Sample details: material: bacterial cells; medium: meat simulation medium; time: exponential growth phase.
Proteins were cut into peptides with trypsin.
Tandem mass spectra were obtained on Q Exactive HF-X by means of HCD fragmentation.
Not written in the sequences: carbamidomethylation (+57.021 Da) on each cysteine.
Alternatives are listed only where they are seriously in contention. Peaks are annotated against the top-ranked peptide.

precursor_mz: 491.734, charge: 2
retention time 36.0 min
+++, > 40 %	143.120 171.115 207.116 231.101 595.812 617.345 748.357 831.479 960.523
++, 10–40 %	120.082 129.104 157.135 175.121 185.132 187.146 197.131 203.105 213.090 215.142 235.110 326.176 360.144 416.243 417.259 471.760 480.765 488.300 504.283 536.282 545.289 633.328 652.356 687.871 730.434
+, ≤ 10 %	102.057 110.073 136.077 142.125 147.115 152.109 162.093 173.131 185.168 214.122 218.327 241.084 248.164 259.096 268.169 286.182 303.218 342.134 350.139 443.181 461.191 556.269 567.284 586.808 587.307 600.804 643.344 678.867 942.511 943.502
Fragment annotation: 175.121 = y1 +R | 504.283 = y4 +SIE | 633.328 = y5 +E | 748.357 = y6 +D | 235.110 = b2 +SF | 350.139 = b3 +D | 207.116 = a2 | 102.057 = immonium E | 120.082 = immonium F
Top hit: SFDESIER
Chance of being right: 0.95
Next best: none close
Chemical formula: C41H63N11O17
Explained intensity: 22%
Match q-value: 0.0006
Protein: Aldo/keto reductase (RAK27_09680, A0AAW9K415)
Protein positions: 87-94
Species: Carnobacterium maltaromaticum
Measured neutral mass: 981.453 Da
Residues the ladder does not order: S1-F2, S5-E7
Likely co-fragmented peptide: VALTEETIEANKR, 3+, precursor 491.94. Ions: 171.115 = b2 | 303.218 = y2 | 417.259 = y3 | 488.300 = y4 | 617.345 = y5 | 730.434 = y6 | 831.479 = y7 | 960.523 = y8